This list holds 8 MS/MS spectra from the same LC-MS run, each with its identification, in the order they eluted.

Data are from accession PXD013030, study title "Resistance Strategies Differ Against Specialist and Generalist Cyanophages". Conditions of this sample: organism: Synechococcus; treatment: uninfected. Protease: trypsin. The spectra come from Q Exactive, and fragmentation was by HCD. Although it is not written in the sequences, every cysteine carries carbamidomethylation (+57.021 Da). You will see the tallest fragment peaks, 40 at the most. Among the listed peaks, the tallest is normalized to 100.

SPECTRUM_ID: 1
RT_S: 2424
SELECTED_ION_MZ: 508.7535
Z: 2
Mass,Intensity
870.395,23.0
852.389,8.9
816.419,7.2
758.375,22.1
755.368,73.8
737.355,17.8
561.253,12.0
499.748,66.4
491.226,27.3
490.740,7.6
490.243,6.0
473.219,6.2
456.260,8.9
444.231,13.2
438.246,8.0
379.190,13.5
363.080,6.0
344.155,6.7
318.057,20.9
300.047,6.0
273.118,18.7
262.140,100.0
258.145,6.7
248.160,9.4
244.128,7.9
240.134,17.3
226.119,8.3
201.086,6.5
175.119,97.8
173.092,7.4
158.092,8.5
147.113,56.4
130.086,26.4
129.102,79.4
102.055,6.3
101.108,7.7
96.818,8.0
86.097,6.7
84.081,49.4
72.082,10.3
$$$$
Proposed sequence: EAVRPSDDK
Reliability: secure, 99%
Elemental formula: C41H69N13O17; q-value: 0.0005
Fragment ions: immonium V at 72.082, immonium K-NH3 at 84.081, immonium K at 101.108, a1+ at 102.055, y1-H2O+ at 129.102, y1-NH3+ at 130.086, y1+ at 147.113, a2+ at 173.092, b2+ at 201.086, y2-H2O+ at 244.128, y2+ at 262.140, b4-H2O+ at 438.246, y8++ at 444.231, b4+ at 456.260, precursor-H2O++ at 499.748, y5+ at 561.253, b7-H2O+ at 737.355, b7+ at 755.368, y7+ at 816.419, b8-H2O+ at 852.389, b8+ at 870.395

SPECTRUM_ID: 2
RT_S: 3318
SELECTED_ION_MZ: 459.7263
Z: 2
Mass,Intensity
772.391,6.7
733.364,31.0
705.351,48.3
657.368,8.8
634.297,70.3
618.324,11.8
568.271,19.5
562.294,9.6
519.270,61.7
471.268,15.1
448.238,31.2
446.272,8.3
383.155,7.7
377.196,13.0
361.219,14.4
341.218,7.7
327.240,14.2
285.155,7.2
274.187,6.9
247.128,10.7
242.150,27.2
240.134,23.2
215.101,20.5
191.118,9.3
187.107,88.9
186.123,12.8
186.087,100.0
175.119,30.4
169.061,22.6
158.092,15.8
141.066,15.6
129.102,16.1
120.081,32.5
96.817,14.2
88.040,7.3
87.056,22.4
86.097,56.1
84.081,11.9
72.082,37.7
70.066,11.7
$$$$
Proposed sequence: ANVDAAMAR
Reliability: secure, 99%
Elemental formula: C36H63N13O13S; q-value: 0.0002
Fragment ions: immonium V at 72.082, immonium N at 87.056, immonium D at 88.040, a2+ at 158.092, b2-NH3+ at 169.061, y1+ at 175.119, b2+ at 186.087, VD-CO internal at 187.107, VD internal at 215.101, b3+ at 285.155, y3+ at 377.196, b4-NH3+ at 383.155, y5+ at 519.270, y6+ at 634.297, y7+ at 733.364

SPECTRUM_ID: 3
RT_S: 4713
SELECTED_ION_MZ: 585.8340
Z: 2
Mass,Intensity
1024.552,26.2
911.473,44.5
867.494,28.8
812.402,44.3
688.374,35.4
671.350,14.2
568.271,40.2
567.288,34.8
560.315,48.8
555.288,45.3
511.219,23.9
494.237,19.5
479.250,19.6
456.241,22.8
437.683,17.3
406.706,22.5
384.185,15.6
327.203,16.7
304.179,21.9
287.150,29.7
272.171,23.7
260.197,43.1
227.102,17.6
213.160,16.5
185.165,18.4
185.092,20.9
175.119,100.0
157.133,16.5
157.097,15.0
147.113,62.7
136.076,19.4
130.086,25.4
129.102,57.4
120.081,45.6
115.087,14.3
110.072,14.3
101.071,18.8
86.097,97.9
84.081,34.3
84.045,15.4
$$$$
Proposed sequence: FRPGQPEVLK
Reliability: probable, 90%
Elemental formula: C54H87N15O14; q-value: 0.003
Fragment ions: immonium E-H2O at 84.045, immonium K-NH3 at 84.081, immonium L/I at 86.097, immonium Q at 101.071, immonium F at 120.081, y1-H2O+ at 129.102, y1-NH3+ at 130.086, y1+ at 147.113, VL-CO internal at 185.165, VL internal at 213.160, PE internal at 227.102, y2+ at 260.197, b2-NH3+ at 287.150, b2+ at 304.179, b7++ at 406.706, b8++ at 456.241, b7+ at 812.402, y8+ at 867.494, b8+ at 911.473, b9+ at 1024.552

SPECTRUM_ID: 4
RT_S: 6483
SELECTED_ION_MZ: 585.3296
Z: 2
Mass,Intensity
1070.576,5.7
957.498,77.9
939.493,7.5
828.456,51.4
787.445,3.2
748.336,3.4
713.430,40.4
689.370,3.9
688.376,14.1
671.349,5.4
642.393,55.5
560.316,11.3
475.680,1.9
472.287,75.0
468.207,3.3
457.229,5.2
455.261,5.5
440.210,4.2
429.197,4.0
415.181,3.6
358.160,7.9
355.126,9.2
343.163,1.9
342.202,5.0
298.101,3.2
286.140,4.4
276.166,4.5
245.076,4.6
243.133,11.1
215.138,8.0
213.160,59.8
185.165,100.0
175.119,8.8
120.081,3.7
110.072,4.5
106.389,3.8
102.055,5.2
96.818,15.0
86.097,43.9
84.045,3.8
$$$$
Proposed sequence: VLEDAGLPVTR
Reliability: secure, 99%
Elemental formula: C51H88N14O17; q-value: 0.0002
Fragment ions: immonium E-H2O at 84.045, immonium L/I at 86.097, immonium E at 102.055, y1+ at 175.119, a2+ at 185.165, b2+ at 213.160, LE-CO internal at 215.138, LE internal at 243.133, ED internal at 245.076, y2+ at 276.166, b3+ at 342.202, LED internal at 358.160, LEDA internal at 429.197, y4-NH3+ at 455.261, b4+ at 457.229, y4+ at 472.287, y6+ at 642.393, y7+ at 713.430, y8+ at 828.456, y9-H2O+ at 939.493, y9+ at 957.498, y10+ at 1070.576

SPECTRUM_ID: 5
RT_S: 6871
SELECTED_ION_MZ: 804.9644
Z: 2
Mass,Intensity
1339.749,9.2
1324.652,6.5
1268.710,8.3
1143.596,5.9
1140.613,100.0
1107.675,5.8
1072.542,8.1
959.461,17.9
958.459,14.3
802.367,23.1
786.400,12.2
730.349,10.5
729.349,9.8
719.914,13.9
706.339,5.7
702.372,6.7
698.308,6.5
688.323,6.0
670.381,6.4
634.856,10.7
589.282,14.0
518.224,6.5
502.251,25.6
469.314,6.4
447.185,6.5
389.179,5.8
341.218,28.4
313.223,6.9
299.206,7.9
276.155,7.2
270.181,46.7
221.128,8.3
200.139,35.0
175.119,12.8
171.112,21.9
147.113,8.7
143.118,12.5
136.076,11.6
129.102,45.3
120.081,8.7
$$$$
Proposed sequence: AVVAKPEIVLSPEEK
Reliability: secure, 99%
Elemental formula: C73H125N17O23; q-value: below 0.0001
Fragment ions: y1-H2O+ at 129.102, a2+ at 143.118, y1+ at 147.113, b2+ at 171.112, AK internal at 200.139, b3+ at 270.181, y2+ at 276.155, VAK internal at 299.206, a4+ at 313.223, b4+ at 341.218, b5+ at 469.314, y4+ at 502.251, y5+ at 589.282, y11++ at 634.856, y12++ at 670.381, y6+ at 702.372, y13++ at 719.914, b11+ at 1107.675, y10+ at 1140.613, y11+ at 1268.710, y12+ at 1339.749

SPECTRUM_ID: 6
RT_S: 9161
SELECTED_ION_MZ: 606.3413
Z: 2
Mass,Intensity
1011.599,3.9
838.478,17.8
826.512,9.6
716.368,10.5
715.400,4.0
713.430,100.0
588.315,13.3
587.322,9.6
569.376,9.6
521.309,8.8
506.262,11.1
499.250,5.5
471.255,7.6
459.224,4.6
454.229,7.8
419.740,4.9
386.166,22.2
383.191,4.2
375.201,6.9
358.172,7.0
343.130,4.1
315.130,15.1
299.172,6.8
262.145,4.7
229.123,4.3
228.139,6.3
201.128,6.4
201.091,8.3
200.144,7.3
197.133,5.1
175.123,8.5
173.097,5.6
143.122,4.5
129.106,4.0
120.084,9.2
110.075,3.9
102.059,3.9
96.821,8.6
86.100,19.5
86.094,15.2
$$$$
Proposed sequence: AENALPAILSGR
Reliability: probable, 90%
Elemental formula: C52H90N16O17; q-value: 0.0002
Fragment ions: NAL internal at 299.172, b3+ at 315.130, a4+ at 358.172, b4+ at 386.166, a5+ at 471.255, b5+ at 499.250, y7+ at 713.430, y8+ at 826.512, y10+ at 1011.599

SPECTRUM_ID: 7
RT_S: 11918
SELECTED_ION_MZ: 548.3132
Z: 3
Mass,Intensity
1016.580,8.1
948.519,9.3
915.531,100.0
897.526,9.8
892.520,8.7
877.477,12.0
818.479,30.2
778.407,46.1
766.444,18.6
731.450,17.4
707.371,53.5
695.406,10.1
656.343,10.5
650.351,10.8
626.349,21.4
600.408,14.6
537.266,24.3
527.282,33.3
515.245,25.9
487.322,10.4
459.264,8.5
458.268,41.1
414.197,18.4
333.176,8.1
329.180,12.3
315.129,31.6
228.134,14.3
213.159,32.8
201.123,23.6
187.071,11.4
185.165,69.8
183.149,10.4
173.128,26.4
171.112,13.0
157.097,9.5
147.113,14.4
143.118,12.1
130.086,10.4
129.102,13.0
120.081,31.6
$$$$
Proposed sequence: SLQPIGVAVAGLGFGEK
Reliability: probable, 90%
Elemental formula: C75H123N19O22; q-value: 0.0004
Fragment ions: immonium F at 120.081, y1-H2O+ at 129.102, y1-NH3+ at 130.086, y1+ at 147.113, a2+ at 173.128, b2+ at 201.123, GVA internal at 228.134, b3+ at 329.180, y3+ at 333.176, y5+ at 537.266, y6+ at 650.351, b7+ at 695.406, y7+ at 707.371, b8+ at 766.444, y8+ at 778.407, y9+ at 877.477, y10+ at 948.519

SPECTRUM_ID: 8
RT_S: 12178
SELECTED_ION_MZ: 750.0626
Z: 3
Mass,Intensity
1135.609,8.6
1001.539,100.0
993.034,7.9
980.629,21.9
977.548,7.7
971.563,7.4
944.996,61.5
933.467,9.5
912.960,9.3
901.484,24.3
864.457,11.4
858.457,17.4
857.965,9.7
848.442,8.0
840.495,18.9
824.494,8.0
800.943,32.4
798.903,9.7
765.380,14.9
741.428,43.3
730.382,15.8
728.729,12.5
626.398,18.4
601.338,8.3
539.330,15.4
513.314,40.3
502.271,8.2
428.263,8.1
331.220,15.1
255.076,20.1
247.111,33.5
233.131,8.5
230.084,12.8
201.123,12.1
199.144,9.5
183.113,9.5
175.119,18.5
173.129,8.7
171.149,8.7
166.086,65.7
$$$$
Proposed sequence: VM[Oxidation]LSSNPELLQLYQAVDRR
Reliability: probable, 90%
Elemental formula: C97H162N28O31S; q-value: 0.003
Fragment ions: y1+ at 175.119, b2-CH4SO+ at 183.113, b2+ at 247.111, y2+ at 331.220, y8-NH3++ at 502.271, precursor-CH4SO+++ at 728.729, y13++ at 800.943, y14++ at 857.965, y15++ at 901.484, y16++ at 944.996, y17-NH3++ at 993.034, y17++ at 1001.539